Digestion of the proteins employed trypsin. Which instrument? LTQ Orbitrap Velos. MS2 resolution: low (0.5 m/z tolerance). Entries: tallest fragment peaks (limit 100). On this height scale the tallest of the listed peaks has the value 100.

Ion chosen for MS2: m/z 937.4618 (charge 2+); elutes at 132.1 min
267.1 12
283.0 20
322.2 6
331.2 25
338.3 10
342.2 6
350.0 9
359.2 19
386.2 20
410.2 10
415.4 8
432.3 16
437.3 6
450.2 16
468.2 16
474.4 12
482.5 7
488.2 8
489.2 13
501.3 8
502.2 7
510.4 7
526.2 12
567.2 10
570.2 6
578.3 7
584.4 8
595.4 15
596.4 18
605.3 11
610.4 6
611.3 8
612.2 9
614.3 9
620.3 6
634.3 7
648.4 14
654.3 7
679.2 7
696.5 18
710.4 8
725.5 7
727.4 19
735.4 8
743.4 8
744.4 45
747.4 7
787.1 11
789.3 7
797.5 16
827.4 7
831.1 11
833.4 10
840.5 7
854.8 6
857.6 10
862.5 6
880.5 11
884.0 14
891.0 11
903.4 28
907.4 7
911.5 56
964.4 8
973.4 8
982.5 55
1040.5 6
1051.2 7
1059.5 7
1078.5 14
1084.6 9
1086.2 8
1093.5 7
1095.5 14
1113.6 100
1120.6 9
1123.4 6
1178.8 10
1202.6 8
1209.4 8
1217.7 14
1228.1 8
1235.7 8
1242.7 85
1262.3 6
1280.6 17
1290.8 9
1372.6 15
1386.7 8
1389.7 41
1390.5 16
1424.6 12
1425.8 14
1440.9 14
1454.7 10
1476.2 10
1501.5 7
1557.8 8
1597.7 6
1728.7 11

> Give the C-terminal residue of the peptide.
K, lysine.

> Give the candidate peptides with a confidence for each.
IANGEFEMANTTYTLAK 99%

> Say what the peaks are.
331.2 y3; 432.3 y4; 595.4 y5; 696.5 y6; 797.5 y7; 911.5 y8; 982.5 y9; 1113.6 y10; 1242.7 y11; 1389.7 y12; 578.3 y5-NH3; 1372.6 y12-NH3; 1557.8 y14-H2O; 338.3 b4-H2O; 468.2 b5-NH3; 614.3 b6-H2O; 743.4 b7-H2O; 744.4 b7-NH3; 1059.5 b10-H2O; 1424.6 b13-H2O